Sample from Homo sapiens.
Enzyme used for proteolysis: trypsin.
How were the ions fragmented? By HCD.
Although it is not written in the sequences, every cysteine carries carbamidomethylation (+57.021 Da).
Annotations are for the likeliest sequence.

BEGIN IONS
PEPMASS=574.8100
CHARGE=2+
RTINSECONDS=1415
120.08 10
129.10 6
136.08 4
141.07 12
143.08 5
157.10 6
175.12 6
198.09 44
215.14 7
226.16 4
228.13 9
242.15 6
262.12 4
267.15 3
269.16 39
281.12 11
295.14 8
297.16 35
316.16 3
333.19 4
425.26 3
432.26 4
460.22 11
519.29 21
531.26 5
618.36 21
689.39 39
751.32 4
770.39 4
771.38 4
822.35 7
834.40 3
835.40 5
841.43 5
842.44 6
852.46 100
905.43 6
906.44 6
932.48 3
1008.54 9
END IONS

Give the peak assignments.
internal-GV-CO at 129.10, imm. Y at 136.08, b1+ at 141.07, internal-GV at 157.10, y1+ at 175.12, b2+ at 198.09, a3+ at 269.16, b3+ at 297.16, y3-NH3+ at 316.16, y3+ at 333.19, y4+ at 432.26, b4+ at 460.22, y5+ at 519.29, b5+ at 531.26, y6+ at 618.36, y7+ at 689.39, y8+ at 852.46, y10+ at 1008.54

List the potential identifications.
(+43.01)-PGVYAVSVTGR - very high

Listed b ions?
b1, b2, b3, b4 and b5.